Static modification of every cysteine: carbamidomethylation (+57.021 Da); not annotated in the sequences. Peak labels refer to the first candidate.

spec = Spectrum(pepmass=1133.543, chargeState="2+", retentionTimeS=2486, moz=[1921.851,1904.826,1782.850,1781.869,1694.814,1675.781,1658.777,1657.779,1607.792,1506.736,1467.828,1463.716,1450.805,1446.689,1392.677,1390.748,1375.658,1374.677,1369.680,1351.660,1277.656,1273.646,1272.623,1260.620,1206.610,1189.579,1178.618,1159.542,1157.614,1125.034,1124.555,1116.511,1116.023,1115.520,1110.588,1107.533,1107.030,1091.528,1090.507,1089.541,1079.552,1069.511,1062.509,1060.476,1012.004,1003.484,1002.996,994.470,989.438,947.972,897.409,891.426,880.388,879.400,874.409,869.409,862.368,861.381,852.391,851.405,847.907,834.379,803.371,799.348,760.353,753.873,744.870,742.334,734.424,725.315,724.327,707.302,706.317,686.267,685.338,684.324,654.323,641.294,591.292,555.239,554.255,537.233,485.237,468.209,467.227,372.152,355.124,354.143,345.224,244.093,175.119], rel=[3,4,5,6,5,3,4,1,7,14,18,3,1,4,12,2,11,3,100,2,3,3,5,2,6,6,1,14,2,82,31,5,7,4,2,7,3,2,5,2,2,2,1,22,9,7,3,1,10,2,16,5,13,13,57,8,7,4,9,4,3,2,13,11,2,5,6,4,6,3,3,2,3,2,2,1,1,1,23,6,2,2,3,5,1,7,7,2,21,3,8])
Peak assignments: 175.119 y(1)+, 345.224 y(3)+, 591.292 y(5)+, 706.317 y(6)+, 803.371 y(7)+, 874.409 y(8)+, 989.438 y(9)+, 1060.476 y(10)+, 1159.542 y(11)+, 1272.623 y(12)+, 1369.680 y(13)+, 685.338 y(13)++, 1506.736 y(14)+, 753.873 y(14)++, 1607.792 y(15)+, 1694.814 y(16)+, 847.907 y(16)++, 1781.869 y(17)+, 891.426 y(17)++, 947.972 y(18)++, 1012.004 y(19)++, 1069.511 y(20)++, 244.093 b(2)+, 372.152 b(3)+, 485.237 b(4)+, 760.353 b(7)+, 897.409 b(8)+, 994.470 b(9)+, 1107.533 b(10)+, 1206.610 b(11)+, 1277.656 b(12)+, 1392.677 b(13)+, 1463.716 b(14)+, 1675.781 b(16)+, 1921.851 b(18)+, 1351.660 y(13)-H2O+, 744.870 y(14)-H2O++, 1002.996 y(19)-H2O++, 1003.484 y(19)-NH3++, 354.143 b(3)-H2O+, 355.124 b(3)-NH3+, 467.227 b(4)-H2O+, 468.209 b(4)-NH3+, 554.255 b(5)-H2O+, 555.239 b(5)-NH3+, 641.294 b(6)-H2O+, 742.334 b(7)-H2O+, 879.400 b(8)-H2O+, 880.388 b(8)-NH3+, 1089.541 b(10)-H2O+, 1090.507 b(10)-NH3+, 1189.579 b(11)-NH3+, 1260.620 b(12)-NH3+, 1374.677 b(13)-H2O+, 1375.658 b(13)-NH3+, 1446.689 b(14)-NH3+, 1657.779 b(16)-H2O+, 1658.777 b(16)-NH3+, 1904.826 b(18)-NH3+, 869.409 a(8)+, 1079.552 a(10)+, 1178.618 a(11)+, 1125.034 precursor-NH3++
Putative peptide: QDQLSSTHPIVADAPDMDAVR [99%]
Share of listed intensity explained: 81%
Cleavages seen: 18 of 20
Source protein: Aminopeptidase N (FRAAL1858, Q0RPM3)
Location: 353-373
Protein's organism: Frankia alni
Neutral mass: 2265.071 Da

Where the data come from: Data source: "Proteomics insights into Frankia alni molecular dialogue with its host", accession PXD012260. The sample derives from Frankia alni ACN14a. Recorded for this sample: strain: ACN14a. Proteins were cut into peptides with trypsin. For these measurements the instrument was Q Exactive.